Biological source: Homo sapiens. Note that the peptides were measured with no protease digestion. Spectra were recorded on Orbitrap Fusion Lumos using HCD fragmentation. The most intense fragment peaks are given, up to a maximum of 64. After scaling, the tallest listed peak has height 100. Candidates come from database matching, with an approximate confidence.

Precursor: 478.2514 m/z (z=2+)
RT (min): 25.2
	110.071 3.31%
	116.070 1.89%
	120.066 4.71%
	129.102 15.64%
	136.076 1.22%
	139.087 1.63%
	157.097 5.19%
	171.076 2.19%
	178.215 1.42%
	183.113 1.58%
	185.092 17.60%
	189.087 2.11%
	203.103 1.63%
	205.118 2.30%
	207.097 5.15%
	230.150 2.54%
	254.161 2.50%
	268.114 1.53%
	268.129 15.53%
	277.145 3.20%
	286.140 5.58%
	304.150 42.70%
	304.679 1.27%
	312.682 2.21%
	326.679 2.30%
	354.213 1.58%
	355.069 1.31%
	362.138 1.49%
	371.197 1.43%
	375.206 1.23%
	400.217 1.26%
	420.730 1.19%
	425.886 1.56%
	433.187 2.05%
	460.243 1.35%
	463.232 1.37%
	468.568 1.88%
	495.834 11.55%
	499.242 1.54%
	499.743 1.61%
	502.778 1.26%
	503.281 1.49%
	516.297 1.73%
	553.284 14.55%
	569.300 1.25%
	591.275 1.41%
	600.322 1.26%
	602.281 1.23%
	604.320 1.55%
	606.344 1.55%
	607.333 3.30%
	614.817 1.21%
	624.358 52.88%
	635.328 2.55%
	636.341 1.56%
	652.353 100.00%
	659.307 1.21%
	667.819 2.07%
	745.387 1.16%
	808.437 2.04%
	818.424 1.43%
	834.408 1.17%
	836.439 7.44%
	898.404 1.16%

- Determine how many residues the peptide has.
  It has 9 residues.

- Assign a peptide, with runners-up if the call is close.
  RPNQGVPST - 0.99

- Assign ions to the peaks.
  120.066,y1+
129.102,int GV-CO
157.097,int GV
185.092,int PS
189.087,y2-H2O+
207.097,y2+
254.161,b2+
277.145,b5++
286.140,y3-H2O+
304.150,y3+
326.679,b6++
375.206,b7++
460.243,y5+
553.284,b5+
624.358,a6+
635.328,b6-NH3+
652.353,b6+
808.437,a8+
818.424,b8-H2O+
836.439,b8+

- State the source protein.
  PDZ and LIM domain protein 5 (PDLIM5, Q96HC4), residues 365 to 373.

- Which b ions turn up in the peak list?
  b2, b5, b6, b7 and b8.

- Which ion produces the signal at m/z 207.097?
  m/z 207.097 is y2+: the last 2 residues (ST), charge 1+.